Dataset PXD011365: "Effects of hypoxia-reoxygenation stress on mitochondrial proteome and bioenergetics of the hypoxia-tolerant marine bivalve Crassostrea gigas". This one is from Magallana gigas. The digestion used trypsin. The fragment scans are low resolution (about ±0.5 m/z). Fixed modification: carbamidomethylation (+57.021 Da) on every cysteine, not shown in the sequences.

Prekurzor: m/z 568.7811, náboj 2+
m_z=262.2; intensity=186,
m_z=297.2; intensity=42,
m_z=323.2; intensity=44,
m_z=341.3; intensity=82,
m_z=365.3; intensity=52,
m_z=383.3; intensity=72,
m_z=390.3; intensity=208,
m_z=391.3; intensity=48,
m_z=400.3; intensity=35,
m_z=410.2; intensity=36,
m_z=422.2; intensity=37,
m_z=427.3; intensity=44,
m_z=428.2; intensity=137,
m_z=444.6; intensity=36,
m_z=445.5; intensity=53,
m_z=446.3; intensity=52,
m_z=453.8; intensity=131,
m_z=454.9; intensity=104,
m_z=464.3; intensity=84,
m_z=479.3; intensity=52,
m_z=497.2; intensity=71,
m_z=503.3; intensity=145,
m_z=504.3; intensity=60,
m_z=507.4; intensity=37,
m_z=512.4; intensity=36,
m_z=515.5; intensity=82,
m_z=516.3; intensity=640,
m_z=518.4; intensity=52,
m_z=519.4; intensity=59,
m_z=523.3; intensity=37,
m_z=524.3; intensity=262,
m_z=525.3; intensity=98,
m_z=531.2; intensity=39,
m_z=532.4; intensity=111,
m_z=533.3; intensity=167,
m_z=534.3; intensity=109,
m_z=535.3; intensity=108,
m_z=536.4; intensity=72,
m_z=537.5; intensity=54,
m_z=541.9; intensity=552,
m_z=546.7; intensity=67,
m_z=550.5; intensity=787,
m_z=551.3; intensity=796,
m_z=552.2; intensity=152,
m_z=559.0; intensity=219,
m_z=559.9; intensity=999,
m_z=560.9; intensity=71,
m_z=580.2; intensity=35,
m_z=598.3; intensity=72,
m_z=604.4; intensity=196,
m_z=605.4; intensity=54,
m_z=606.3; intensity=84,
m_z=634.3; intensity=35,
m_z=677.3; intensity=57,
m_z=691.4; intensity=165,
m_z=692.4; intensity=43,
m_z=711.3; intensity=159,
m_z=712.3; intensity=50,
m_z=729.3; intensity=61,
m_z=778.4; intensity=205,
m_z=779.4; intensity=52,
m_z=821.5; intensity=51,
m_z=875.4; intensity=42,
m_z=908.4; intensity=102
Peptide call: ETQSSTLQSR - 99%
Elemental formula: C44H77N15O20
Backbone bonds with an ion: 7 of 9
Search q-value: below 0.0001
Observed mass: 1135.548 Da
Order not fixed by the main ion series: E1-T2, S9-R10
Peaks accounted for: {"262.2": "y2+", "390.3": "y3+", "503.3": "y4+", "604.4": "y5+", "691.4": "y6+", "778.4": "y7+", "453.8": "y8++", "533.3": "b5+", "634.3": "b6+", "875.4": "b8+", "341.3": "b3-H2O+", "428.2": "b4-H2O+", "516.3": "b5-NH3+", "729.3": "b7-H2O+", "606.3": "a6+", "559.9": "precursor-H2O++", "391.3": "y3+ M+1", "605.4": "y5+ M+1", "692.4": "y6+ M+1", "779.4": "y7+ M+1"}